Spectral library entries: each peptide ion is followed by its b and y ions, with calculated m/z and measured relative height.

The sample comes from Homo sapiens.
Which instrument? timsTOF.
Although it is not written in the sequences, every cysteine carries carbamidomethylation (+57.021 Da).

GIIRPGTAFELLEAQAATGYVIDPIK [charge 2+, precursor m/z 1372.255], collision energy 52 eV
#1 357.250 8052 (y3)
#2 684.429 10000 (y6)
#3 695.420 7534 (b7)
#4 904.514 7012 (y8)
#5 1268.736 4805 (b12)

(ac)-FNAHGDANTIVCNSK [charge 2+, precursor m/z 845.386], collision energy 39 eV
#1 304.129 10000 (b2)
#2 348.188 9185 (y3)
#3 508.218 9673 (y4)
#4 512.225 7969 (b4)
#5 569.247 3984 (b5)
#6 607.287 9512 (y5)
#7 684.274 3416 (b6)
#8 720.371 5449 (y6)
#9 755.311 3171 (b7)
#10 821.419 3252 (y7)
#11 869.354 3008 (b8)
#12 935.461 5693 (y8)
#13 970.401 5449 (b9)
#14 1006.499 8291 (y9)
#15 1083.485 2357 (b10)
#16 1121.526 4229 (y10)
#17 1178.547 3008 (y11)
#18 1182.554 2764 (b11)
#19 1315.606 4309 (y12)
#20 1342.584 7480 (b12)
#21 1386.643 3252 (y13)
#22 1456.627 5854 (b13)

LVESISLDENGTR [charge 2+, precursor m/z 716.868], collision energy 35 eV
#1 213.160 1678 (b2)
#2 333.188 2466 (y3)
#3 342.202 1849 (b3)
#4 429.234 3013 (b4)
#5 447.231 3115 (y4)
#6 542.318 2295 (b5)
#7 576.274 1027 (y5)
#8 629.350 1918 (b6)
#9 691.301 10000 (y6)
#10 742.435 1096 (b7)
#11 804.385 4211 (y7)
#12 857.461 1918 (b8)
#13 891.417 4966 (y8)
#14 1004.501 1884 (y9)
#15 1091.533 5581 (y10)
#16 1220.575 3425 (y11)
#17 1319.644 1370 (y12)

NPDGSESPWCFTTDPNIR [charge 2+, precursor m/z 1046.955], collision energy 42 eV
#1 384.151 4221 (b4)
#2 499.299 7891 (y4)
#3 600.226 8716 (b6)
#4 614.326 7432 (y5)
#5 687.258 5503 (b7)
#6 816.421 5137 (y7)
#7 963.489 4771 (y8)
#8 1123.520 9082 (y9)
#9 1277.489 10000 (b11)
#10 1406.652 6514 (y11)

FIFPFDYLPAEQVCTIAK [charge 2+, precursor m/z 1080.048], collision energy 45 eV
#1 261.160 5977 (b2)
#2 331.234 1060 (y3)
#3 408.228 2235 (b3)
#4 432.282 1324 (y4)
#5 505.281 1837 (b4)
#6 592.312 878 (y5)
#7 652.349 1688 (b5)
#8 691.381 994 (y6)
#9 767.376 2749 (b6)
#10 819.439 977 (y7)
#11 930.440 1556 (b7)
#12 948.482 1937 (y8)
#13 1019.519 1143 (y9)
#14 1043.524 5479 (b8)
#15 1116.572 10000 (y10)
#16 1140.576 1027 (b9)
#17 1211.614 795 (b10)
#18 1229.656 5264 (y11)
#19 1392.719 795 (y12)
#20 1468.715 1672 (b12)
#21 1507.746 1722 (y13)
#22 1567.783 612 (b13)
#23 1654.815 1192 (y14)

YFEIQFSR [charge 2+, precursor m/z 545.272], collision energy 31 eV
#1 262.151 184 (y2)
#2 311.139 1904 (b2)
#3 409.219 2676 (y3)
#4 440.182 3181 (b3)
#5 537.278 2532 (y4)
#6 553.266 526 (b4)
#7 650.362 4470 (y5)
#8 681.324 341 (b5)
#9 779.405 10000 (y6)
#10 915.425 444 (b7)
#11 926.473 2729 (y7)

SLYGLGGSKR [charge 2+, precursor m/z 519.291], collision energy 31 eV
#1 364.187 534 (b3)
#2 390.246 410 (y3)
#3 421.208 1329 (b4)
#4 447.267 1044 (y4)
#5 504.289 1577 (y5)
#6 534.292 273 (b5)
#7 617.373 174 (y6)
#8 674.394 10000 (y7)
#9 837.458 4521 (y8)

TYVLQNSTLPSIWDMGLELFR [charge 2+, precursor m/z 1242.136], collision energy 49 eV
#1 477.271 3000 (b4)
#2 806.404 4917 (b7)
#3 907.452 6831 (b8)
#4 1020.536 5083 (b9)
#5 1166.566 3667 (y9)
#6 1463.735 10000 (y12)
#7 1576.819 4333 (y13)